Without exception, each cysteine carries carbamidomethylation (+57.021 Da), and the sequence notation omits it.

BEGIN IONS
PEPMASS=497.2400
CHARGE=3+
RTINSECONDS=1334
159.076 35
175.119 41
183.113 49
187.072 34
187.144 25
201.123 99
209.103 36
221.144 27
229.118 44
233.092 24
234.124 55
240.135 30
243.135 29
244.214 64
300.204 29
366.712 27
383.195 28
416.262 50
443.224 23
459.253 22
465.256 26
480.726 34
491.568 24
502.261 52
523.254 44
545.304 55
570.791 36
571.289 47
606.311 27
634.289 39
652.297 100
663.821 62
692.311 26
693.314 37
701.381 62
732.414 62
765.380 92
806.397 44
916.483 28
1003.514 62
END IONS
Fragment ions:
y1	175.119
y3	416.262
precursor-NH3(3+)	491.568
y9(2+)	502.261
y4	545.304
y10(2+)	570.791
y10(2+) M+1	571.289
y11(2+)	606.311
y12(2+)	663.821
y8	916.483
y9	1003.514
Peptide call: YDAHSGGEKEIQR - confident, 99%
Modifications: none
Calculated monoisotopic mass: 1488.6957 Da
Intensity explained: 28%
Bonds covered: 8 of 12
Protein: 26S protease regulatory subunit, putative (EHI_180350, C4M285)
Position in protein: 265-277
Protein's organism: Entamoeba histolytica

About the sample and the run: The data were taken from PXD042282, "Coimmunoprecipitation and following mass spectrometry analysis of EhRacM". The sample material stems from Entamoeba histolytica HM-1:IMSS. The sample: strain: HM-1:IMSS; material: trophozoites; genotype: HA-EhRacM overexpression; treatment: DSP crosslinking; medium: BIS medium; extract: anti-HA co-immunoprecipitation eluate. Enzyme: trypsin. Instrument for these spectra: Orbitrap Fusion Lumos.